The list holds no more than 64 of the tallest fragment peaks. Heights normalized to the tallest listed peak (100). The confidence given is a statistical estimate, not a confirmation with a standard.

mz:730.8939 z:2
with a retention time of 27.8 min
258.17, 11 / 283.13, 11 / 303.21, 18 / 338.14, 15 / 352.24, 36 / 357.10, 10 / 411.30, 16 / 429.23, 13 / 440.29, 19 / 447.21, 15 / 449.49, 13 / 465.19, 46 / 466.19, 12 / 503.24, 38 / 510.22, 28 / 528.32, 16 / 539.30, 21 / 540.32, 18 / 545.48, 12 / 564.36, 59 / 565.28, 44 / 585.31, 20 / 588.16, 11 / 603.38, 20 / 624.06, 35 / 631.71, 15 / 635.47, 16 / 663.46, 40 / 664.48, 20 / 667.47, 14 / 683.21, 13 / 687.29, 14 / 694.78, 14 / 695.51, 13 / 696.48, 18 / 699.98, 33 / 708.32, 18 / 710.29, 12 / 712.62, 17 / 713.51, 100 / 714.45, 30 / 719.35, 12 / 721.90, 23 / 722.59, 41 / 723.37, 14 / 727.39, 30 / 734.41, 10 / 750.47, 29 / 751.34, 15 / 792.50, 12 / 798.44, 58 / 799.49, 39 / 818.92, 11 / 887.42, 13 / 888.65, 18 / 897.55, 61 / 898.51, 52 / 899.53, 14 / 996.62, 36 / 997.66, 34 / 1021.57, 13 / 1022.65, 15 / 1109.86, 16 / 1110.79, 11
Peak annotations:
* 303.21 = y(3) +GAR
* 440.29 = y(4) +H
* 539.30 = y(5) +V
* 727.39 = y(7) +GM
* 798.44 = y(8) +A
* 897.55 = y(9) +V
* 449.49 = y(9)^2+
* 996.62 = y(10) +V
* 624.06 = y(12)^2+ +HL
* 352.24 = b(3) +VDH
* 465.19 = b(4) +L
* 564.36 = b(5) +V
* 663.46 = b(6) +V
* 734.41 = b(7) +A
* 1021.57 = b(10) +GMV
* 447.21 = b(4)-H2O
* 635.47 = a(6)
* 721.90 = precursor-H2O^2+
* 466.19 = b(4) M+1
* 664.48 = b(6) M+1
* 799.49 = y(8) M+1
Potential peptides:
  VDHLVVAGMVHGAR: confident
Modifications: none | Elemental formula: C63H105N21O17S | Calculated mass: 1459.7718 Da | Error: +1.0 ppm | Matched intensity: 41% | Cleavages seen: 9 of 13 | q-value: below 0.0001 | Order taken from the database: V1-D2, G8-M9, G12-R14

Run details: The sample comes from Cutibacterium granulosum DSM 20700. Digest: trypsin. The instrument was Orbitrap Fusion Lumos, and the fragmentation method was CID. MS2 resolution: low (0.5 m/z tolerance).